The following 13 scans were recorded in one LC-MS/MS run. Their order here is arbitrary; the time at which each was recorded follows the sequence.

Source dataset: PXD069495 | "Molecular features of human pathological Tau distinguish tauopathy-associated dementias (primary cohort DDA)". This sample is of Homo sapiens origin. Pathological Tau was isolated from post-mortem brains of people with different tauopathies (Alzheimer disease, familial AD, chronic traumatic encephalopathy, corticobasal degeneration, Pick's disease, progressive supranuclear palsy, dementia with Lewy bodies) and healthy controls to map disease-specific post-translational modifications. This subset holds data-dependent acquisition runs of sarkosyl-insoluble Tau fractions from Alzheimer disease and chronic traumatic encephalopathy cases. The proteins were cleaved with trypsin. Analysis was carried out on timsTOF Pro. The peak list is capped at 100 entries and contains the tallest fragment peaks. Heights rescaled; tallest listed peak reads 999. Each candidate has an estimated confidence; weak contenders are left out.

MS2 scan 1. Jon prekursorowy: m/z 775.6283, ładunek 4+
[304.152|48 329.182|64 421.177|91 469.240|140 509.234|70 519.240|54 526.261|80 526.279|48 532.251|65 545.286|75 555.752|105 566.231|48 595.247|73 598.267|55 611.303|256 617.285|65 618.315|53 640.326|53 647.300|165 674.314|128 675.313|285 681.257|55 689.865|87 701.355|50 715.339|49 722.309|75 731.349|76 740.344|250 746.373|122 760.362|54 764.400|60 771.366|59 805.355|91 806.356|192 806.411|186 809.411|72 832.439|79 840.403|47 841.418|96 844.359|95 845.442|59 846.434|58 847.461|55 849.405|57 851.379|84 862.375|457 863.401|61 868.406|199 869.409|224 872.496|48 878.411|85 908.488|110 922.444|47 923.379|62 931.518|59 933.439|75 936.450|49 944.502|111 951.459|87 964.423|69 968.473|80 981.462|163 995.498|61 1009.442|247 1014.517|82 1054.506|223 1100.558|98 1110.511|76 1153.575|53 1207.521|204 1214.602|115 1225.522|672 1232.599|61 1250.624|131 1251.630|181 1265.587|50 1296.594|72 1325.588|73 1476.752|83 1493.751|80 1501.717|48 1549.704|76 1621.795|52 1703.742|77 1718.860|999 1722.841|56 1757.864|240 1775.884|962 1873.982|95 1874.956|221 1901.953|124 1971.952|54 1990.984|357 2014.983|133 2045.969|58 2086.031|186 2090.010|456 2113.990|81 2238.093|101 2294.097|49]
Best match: C(pam)KLEEMGFTDVGPENKPVSVQETYEAK
Estimated confidence: confident, 99%
Fragment assignments:
329.182  y3-H2O
469.240  PENK internal
519.240  y9-NH3^2
555.752  b9^2
611.303  y5
617.285  b16^3
640.326  PVSVQE internal
674.314  b5
689.865  y12^2
740.344  y6
771.366  precursor-NH3^4
805.355  b6
844.359  b7-H2O
851.379  y7-NH3
862.375  b7
868.406  y7
995.498  y18^2
1009.442  b8
1054.506  y9
1110.511  b9
1153.575  y10
1207.521  b10-H2O
1225.522  b10
1250.624  y11
1251.630  y11 13C
1621.795  y14
1703.742  b15-H2O
1718.860  y15
1757.864  y16-H2O
1775.884  y16
1874.956  y17
1971.952  y18-H2O
2045.969  b18
2238.093  y20
RT: 59.1 min

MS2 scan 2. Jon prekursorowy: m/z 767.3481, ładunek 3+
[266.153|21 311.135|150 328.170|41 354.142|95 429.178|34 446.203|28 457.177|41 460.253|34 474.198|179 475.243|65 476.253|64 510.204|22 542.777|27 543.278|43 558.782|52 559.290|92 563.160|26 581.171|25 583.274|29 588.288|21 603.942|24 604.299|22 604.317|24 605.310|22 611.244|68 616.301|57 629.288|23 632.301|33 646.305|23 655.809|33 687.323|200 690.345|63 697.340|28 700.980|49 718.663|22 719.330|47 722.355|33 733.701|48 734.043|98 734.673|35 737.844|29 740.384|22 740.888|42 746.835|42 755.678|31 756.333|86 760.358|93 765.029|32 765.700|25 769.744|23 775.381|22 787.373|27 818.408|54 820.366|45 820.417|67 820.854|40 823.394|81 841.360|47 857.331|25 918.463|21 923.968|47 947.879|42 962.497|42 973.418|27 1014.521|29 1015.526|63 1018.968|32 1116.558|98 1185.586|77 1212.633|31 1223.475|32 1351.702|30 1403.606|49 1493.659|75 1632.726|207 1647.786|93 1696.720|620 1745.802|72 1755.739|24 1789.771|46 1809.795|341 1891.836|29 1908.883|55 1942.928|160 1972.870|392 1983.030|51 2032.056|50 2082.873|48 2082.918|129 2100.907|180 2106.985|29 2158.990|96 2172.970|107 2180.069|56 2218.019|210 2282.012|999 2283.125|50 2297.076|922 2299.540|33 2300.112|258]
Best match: QAQYLGM(ox)SC(pam)DGPFKPDHYR
Estimated confidence: confident, 99%
Fragment assignments:
311.135  b3-NH3
474.198  b4-NH3
475.243  y3
476.253  AQYL internal
558.782  y9^2
604.317  b5
616.301  y10^2
687.323  y5
700.980  y17^3
737.844  y12-H2O^2
746.835  y12^2
820.366  y13^2
962.497  y7
973.418  b17-NH3^2
1116.558  y9
1223.475  b11-H2O
1632.726  y14-CH4SO
1696.720  y14
1745.802  y15-CH4SO
1809.795  y15
1908.883  y16-CH4SO
1972.870  y16
2082.918  y17-H2O
2100.907  y17
RT: 41.4 min

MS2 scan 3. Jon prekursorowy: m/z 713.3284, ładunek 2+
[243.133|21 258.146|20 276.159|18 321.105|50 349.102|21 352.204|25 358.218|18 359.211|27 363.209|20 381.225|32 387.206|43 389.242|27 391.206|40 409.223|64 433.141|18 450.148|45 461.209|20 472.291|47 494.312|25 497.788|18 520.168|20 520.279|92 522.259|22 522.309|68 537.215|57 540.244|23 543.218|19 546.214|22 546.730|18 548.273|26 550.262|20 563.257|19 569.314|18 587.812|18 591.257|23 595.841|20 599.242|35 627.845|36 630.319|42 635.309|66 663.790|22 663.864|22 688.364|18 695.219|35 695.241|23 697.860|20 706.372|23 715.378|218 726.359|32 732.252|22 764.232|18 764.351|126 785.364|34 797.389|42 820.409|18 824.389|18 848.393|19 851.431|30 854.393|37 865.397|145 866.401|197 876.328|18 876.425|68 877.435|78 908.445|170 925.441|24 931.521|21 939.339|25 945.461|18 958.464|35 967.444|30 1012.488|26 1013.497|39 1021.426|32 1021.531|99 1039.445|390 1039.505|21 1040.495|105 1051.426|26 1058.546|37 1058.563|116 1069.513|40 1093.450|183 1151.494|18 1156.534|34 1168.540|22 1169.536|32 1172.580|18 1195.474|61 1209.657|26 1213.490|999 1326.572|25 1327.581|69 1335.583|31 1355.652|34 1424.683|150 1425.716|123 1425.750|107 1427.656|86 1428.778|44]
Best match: VIC(pam)C(pam)TEDMLEK
Estimated confidence: confident, 99%
Fragment assignments:
258.146  y2-H2O
359.211  a3
387.206  b3
389.242  y3
450.148  C(pam)C(pam)T internal
520.168  C(pam)TED internal
520.279  y4
635.309  y5
663.790  y10^2
764.351  y6
865.397  y7
1021.426  y8-H2O
1039.445  y8
1195.474  y9-H2O
1213.490  y9
1326.572  y10
RT: 43.2 min

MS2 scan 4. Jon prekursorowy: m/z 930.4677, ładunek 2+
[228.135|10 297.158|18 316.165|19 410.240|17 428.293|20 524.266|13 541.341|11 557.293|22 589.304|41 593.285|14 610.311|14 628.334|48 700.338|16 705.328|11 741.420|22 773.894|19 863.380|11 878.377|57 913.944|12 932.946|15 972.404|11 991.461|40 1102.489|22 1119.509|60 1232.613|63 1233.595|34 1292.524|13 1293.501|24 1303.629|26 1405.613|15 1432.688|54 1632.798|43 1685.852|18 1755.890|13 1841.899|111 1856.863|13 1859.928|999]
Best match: NLSLEAIQLC(pam)DRDGNK
Estimated confidence: confident, 99%
Fragment assignments:
228.135  b2
297.158  b3-H2O
410.240  b4-H2O
557.293  b5
589.304  y5
610.311  b6-H2O
628.334  b6
741.420  b7
878.377  y7
991.461  y8
1102.489  y9-NH3
1119.509  y9
1232.613  y10
1303.629  y11
1432.688  y12
1632.798  y14
1859.928  precursor
RT: 57.0 min

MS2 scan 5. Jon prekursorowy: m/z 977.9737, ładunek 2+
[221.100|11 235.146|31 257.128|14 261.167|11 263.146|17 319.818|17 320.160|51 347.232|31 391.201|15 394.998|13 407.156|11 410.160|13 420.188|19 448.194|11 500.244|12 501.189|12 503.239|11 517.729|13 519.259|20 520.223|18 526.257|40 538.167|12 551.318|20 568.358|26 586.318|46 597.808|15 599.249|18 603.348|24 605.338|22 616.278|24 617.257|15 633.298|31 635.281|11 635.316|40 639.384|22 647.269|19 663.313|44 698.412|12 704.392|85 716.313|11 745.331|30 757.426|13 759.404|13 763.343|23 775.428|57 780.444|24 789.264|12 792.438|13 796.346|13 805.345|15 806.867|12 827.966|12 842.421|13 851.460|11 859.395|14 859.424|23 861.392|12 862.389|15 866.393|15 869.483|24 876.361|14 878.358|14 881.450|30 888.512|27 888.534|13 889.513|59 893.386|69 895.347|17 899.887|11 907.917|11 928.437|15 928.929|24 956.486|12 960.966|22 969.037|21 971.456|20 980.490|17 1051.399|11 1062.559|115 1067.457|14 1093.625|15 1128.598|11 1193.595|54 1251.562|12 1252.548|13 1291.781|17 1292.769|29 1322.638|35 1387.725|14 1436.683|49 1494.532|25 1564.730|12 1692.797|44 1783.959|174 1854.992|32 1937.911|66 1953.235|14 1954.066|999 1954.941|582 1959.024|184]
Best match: VYGAQNEMC(pam)LATQQLSK
Estimated confidence: confident, 99%
Fragment assignments:
235.146  a2
320.160  b3
347.232  y3
391.201  b4
420.188  YGAQ internal
519.259  b5
586.318  y5-NH3
603.348  y5
616.278  b6-NH3
633.298  b6
704.392  y6
757.426  y7-H2O
775.428  y7
876.361  b8-NH3
888.512  y8
893.386  b8
928.437  y16^2
1062.559  y9
1193.595  y10
1251.562  b11
1322.638  y11
1436.683  y12
1564.730  y13
1692.797  y15
1954.941  precursor
RT: 58.2 min

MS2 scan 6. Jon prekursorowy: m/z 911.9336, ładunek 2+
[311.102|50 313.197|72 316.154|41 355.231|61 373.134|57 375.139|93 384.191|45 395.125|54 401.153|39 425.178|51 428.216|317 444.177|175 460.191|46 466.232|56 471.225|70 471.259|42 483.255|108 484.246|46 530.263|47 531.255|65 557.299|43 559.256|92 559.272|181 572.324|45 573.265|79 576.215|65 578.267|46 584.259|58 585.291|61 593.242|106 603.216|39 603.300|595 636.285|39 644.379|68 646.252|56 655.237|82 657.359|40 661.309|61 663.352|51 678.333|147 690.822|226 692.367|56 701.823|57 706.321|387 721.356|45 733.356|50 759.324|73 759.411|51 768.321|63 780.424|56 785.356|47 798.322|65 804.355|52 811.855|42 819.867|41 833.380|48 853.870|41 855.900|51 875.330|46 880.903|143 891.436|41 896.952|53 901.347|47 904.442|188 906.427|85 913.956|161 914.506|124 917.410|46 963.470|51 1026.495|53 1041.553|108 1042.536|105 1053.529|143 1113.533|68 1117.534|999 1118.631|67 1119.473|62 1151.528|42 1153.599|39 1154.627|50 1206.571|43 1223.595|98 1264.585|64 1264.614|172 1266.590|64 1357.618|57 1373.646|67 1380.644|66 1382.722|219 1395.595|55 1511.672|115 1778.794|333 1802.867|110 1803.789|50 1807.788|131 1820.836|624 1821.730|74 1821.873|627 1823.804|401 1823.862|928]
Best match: AIQDMFPNM(ox)DQEVIR
Estimated confidence: confident, 99%
Fragment assignments:
428.216  b4
559.256  b5
559.272  y9^2
644.379  y5
678.333  a6
706.321  b6
759.411  y6
785.356  b7-H2O
819.867  y13^2
906.427  y7
917.410  b8
1053.529  y9-CH4SO
1117.534  y9
1264.585  y10
RT: 66.7 min

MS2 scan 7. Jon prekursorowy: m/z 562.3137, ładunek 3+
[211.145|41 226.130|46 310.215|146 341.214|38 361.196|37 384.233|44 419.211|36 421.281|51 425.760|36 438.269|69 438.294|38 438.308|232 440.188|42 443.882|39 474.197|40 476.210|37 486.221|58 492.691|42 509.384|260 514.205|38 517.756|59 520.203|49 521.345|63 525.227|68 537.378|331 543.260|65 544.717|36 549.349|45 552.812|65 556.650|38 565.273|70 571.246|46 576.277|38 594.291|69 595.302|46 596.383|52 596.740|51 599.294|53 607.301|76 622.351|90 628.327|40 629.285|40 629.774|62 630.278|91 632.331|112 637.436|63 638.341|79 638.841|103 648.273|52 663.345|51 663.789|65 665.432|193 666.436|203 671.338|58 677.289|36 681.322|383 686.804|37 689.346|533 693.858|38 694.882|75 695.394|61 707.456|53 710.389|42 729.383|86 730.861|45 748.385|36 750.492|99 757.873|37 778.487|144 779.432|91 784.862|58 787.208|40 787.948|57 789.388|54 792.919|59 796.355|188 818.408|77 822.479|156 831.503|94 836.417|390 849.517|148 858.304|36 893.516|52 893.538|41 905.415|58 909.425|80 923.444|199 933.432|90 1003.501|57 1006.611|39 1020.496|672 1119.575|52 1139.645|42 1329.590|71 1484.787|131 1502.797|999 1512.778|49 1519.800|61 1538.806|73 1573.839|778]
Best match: KVPIVQPSFGAEDLGK
Estimated confidence: confident, 99%
Fragment assignments:
211.145  b2-NH3
421.281  b4-NH3
438.269  PIVQ internal
438.308  b4
537.378  b5
622.351  PIVQPS internal
632.331  y6
637.436  a6
665.432  b6
671.338  y7-H2O
689.346  y7
729.383  y14^2
818.408  y8-H2O
831.503  b8-H2O
836.417  y8
849.517  b8
923.444  y9
1020.496  y10
1538.806  b15
RT: 56.6 min

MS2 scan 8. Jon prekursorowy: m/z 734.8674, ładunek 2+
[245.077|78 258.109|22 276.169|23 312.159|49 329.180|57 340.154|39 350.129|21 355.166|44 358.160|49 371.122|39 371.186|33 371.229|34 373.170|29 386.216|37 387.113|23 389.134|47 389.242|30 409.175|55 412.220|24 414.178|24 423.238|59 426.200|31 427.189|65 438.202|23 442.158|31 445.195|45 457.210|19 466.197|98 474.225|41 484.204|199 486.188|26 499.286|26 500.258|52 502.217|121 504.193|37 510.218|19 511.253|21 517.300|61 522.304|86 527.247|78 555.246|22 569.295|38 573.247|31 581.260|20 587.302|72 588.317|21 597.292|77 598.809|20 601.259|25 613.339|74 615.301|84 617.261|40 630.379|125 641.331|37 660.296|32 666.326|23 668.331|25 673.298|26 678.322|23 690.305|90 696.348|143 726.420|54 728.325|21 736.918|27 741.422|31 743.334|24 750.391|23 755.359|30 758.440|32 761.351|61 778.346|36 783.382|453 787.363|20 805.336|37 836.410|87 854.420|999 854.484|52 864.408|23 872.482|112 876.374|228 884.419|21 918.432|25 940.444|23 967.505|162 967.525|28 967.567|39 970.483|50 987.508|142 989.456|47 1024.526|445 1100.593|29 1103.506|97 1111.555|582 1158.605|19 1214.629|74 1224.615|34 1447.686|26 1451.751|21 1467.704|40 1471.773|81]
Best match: EDISGIASC(pam)VFTR
Estimated confidence: confident, 99%
Fragment assignments:
245.077  b2
276.169  y2
329.180  SGIA internal
340.154  b3-H2O
358.160  b3
371.229  ISGI internal
373.170  DISG internal
423.238  y3
427.189  b4-H2O
445.195  b4
484.204  b5-H2O
502.217  b5
522.304  y4
587.302  a6
597.292  b6-H2O
615.301  b6
668.331  b7-H2O
696.348  y5
755.359  b8-H2O
783.382  y6
836.410  y7-H2O
854.420  y7
967.505  y8
1024.526  y9
1111.555  y10
RT: 71.6 min

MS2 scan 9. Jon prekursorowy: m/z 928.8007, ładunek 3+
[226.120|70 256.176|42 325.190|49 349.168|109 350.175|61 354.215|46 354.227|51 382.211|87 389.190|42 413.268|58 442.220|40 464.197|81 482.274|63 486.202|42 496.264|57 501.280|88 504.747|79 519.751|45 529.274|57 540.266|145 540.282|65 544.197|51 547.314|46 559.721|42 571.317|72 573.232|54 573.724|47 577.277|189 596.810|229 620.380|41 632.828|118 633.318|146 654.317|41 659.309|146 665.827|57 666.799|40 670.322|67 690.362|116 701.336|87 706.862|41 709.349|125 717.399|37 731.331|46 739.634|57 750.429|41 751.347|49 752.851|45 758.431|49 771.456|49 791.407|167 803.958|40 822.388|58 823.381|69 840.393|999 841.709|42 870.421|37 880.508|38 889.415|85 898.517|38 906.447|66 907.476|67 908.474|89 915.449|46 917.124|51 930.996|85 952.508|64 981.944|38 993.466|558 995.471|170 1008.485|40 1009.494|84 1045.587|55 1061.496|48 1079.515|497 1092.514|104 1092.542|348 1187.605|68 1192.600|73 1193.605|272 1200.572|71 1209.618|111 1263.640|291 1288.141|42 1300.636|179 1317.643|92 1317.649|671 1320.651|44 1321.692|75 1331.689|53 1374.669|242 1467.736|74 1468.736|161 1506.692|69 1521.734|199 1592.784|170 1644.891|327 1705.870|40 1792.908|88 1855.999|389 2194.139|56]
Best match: MPGTDAPGIPAALAFGPQVSDTLLDC(pam)R
Estimated confidence: confident, 99%
Fragment assignments:
226.120  PQ internal
325.190  PQV internal
349.168  y2
382.211  GPQV internal
464.197  y3
573.232  b6
577.277  y4
690.362  y5
752.851  y13-NH3^2
791.407  y6
822.388  b9-H2O
840.393  b9
889.415  y7-NH3
906.447  y7
915.449  y17-H2O^2
993.466  y8
1008.485  b11
1061.496  b12-H2O
1079.515  b12
1092.542  y9
1192.600  b13
1263.640  b14
1300.636  y11-NH3
1317.649  y11
1374.669  y12
1467.736  b16
1521.734  y13
1592.784  y14
1705.870  y15
2194.139  y21-H2O
RT: 97.5 min

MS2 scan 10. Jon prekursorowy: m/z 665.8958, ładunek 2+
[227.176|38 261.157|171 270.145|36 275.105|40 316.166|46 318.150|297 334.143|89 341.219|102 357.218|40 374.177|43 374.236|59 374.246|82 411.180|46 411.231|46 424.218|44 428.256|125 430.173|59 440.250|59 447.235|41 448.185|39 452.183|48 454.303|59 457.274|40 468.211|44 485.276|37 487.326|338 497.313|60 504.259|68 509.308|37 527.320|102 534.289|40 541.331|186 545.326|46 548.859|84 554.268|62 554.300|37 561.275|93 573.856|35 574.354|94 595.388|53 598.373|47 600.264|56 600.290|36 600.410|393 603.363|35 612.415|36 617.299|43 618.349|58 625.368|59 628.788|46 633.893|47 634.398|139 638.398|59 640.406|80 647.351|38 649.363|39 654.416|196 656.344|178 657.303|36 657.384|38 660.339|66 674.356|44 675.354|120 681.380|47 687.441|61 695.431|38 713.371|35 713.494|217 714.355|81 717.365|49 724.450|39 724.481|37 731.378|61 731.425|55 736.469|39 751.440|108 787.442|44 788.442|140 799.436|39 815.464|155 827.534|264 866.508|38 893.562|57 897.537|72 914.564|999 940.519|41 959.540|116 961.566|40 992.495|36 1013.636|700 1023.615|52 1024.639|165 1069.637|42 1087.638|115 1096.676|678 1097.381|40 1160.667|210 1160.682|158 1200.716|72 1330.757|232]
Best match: AVM(ox)VSNILLINK
Estimated confidence: confident, 99%
Fragment assignments:
261.157  y2
318.150  b3
334.143  M(ox)VS internal
341.219  NIL internal
357.218  y3-NH3
374.236  y3
440.250  b5-CH4SO
448.185  M(ox)VSN internal
454.303  NILL internal
487.326  y4
600.290  b6-H2O
600.410  y5
633.893  precursor-CH4SO^2
657.384  precursor-NH3^2
713.371  b7-H2O
713.494  y6
714.355  b7-NH3
731.378  b7
827.534  y7
897.537  y8-NH3
914.564  y8
940.519  b9-NH3
1013.636  y9
1096.676  y10-CH4SO
1160.667  y10
RT: 67.9 min

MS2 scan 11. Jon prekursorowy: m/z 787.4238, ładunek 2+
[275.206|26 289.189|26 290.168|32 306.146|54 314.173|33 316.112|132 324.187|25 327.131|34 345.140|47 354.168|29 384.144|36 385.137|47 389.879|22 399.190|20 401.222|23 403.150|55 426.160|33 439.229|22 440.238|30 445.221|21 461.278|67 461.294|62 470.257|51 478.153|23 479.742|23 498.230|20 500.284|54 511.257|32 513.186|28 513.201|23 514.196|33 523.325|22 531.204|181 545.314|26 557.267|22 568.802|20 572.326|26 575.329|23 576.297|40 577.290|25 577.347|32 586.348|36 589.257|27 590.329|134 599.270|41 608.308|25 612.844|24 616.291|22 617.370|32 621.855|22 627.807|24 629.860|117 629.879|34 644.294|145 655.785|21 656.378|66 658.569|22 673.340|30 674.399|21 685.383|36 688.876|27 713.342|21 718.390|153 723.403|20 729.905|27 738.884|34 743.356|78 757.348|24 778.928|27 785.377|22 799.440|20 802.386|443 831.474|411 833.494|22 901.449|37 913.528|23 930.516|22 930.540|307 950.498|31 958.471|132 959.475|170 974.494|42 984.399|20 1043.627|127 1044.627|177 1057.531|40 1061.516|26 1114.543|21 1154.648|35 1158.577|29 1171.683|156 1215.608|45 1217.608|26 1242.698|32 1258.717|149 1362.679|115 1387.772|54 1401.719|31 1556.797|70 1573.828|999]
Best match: DAESQLVLQEWKK
Estimated confidence: confident, 99%
Fragment assignments:
275.206  y2
316.112  b3
327.131  ESQ-H2O internal
345.140  ESQ internal
385.137  b4-H2O
403.150  b4
461.294  y3
513.201  b5-H2O
531.204  b5
572.326  y4-H2O
577.347  y9-H2O^2
586.348  y9^2
590.329  y4
616.291  a6
629.860  y10^2
644.294  b6
685.383  y11-H2O^2
718.390  y5
729.905  y12^2
743.356  b7
831.474  y6
913.528  y7-NH3
930.540  y7
1043.627  y8
1154.648  y9-NH3
1171.683  y9
1258.717  y10
1387.772  y11
1573.828  precursor
RT: 54.3 min

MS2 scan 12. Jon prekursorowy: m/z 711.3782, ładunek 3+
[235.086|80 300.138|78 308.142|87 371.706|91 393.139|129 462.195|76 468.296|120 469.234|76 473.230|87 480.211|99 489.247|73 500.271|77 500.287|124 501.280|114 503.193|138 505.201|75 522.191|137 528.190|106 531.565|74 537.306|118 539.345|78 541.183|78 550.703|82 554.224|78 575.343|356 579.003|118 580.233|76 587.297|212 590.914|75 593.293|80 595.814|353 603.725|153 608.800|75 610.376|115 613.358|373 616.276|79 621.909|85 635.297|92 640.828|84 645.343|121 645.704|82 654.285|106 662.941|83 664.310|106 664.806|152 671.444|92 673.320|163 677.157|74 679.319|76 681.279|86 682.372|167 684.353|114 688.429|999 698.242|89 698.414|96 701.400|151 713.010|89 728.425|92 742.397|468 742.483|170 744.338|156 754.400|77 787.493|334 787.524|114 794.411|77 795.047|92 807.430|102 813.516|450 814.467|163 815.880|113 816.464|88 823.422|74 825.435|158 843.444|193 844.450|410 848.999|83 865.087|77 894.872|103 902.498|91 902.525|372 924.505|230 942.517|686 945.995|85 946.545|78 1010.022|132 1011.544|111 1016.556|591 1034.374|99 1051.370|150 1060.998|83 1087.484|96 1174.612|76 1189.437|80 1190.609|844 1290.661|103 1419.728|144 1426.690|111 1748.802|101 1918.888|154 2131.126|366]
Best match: IEKELETVC(pam)NDVLSLLDK
Estimated confidence: confident, 99%
Fragment assignments:
371.706  b6^2
500.271  b4
503.193  VC(pam)ND internal
575.343  y5
587.297  y10-NH3^2
595.814  y10^2
613.358  b5
645.343  y11^2
664.310  b11-H2O^2
664.806  b11-NH3^2
673.320  b11^2
688.429  y6
742.397  b6
787.493  y7
825.435  b7-H2O
843.444  b7
902.525  y8
924.505  b8-H2O
942.517  b8
1010.022  y17^2
1016.556  y9
1190.609  y10
1426.690  b12-H2O
RT: 98.4 min

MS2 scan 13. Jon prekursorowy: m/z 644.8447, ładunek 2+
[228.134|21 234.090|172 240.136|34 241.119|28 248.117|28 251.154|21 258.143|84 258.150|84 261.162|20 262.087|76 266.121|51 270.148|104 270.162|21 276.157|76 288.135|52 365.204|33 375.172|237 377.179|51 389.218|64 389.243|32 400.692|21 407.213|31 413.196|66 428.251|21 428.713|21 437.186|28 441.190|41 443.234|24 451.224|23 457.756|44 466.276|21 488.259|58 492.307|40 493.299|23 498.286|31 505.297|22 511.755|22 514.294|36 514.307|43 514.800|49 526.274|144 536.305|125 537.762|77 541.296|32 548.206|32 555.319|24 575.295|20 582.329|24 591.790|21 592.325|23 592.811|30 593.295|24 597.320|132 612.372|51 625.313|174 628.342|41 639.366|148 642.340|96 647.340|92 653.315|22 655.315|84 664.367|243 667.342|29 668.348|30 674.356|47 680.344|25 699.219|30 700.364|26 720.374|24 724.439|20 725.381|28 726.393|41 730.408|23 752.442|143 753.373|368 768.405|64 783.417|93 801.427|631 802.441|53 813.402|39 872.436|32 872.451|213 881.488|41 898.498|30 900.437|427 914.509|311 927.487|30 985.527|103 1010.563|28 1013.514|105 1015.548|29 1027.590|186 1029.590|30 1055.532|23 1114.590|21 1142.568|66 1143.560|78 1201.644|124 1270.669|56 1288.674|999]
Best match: SC(pam)LLHQFIEK
Estimated confidence: confident, 99%
Fragment assignments:
234.090  a2
258.143  y2-H2O
261.162  FI internal
262.087  b2
276.157  y2
375.172  b3
389.218  QFI internal
389.243  y3
413.196  HQF internal
457.756  y7^2
488.259  b4
505.297  y8-H2O^2
514.294  y8^2
536.305  y4
592.325  y9-H2O^2
592.811  y9-NH3^2
597.320  a5
625.313  b5
647.340  y5-NH3
664.367  y5
725.381  a6
753.373  b6
783.417  y6-H2O
801.427  y6
872.451  a7
900.437  b7
914.509  y7
985.527  a8
1010.563  y8-NH3
1013.514  b8
1027.590  y8
1142.568  b9
1201.644  y9
1288.674  precursor
RT: 45.6 min